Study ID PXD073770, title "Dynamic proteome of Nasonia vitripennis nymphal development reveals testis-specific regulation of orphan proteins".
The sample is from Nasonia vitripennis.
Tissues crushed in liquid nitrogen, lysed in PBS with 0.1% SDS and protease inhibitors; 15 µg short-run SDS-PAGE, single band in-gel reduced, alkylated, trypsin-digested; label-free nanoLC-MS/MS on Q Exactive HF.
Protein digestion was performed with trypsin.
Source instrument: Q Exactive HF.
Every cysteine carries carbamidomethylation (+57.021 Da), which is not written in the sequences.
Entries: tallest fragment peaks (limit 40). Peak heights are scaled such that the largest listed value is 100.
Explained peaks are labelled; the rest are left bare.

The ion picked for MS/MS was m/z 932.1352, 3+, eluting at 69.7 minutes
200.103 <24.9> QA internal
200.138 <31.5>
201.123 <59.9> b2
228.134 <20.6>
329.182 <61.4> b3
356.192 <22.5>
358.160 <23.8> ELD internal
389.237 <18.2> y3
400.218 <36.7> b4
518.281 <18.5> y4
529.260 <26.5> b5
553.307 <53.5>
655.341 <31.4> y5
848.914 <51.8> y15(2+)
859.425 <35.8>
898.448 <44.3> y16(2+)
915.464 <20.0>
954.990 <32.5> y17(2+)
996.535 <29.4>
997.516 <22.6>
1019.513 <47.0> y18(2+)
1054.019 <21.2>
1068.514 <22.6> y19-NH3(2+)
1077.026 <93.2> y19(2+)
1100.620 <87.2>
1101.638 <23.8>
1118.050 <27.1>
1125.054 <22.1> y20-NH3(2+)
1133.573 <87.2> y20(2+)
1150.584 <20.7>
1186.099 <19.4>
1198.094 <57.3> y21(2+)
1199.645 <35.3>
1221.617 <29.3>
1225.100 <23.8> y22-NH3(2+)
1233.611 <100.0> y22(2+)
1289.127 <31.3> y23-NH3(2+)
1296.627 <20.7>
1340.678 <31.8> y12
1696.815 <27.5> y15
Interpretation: SLQAELDELVNNQGTADKNVHELEK, almost certain, 99%
Modified residues: none
Formula: C117H192N34O45
Calculated monoisotopic mass: 2793.3781 Da
Precursor mass error: +2.0 ppm
Backbone bonds with an ion: 13 of 24
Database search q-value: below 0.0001
Stretches of unproven order: S1-L2, N11-Q13, G14-V20, L23-K25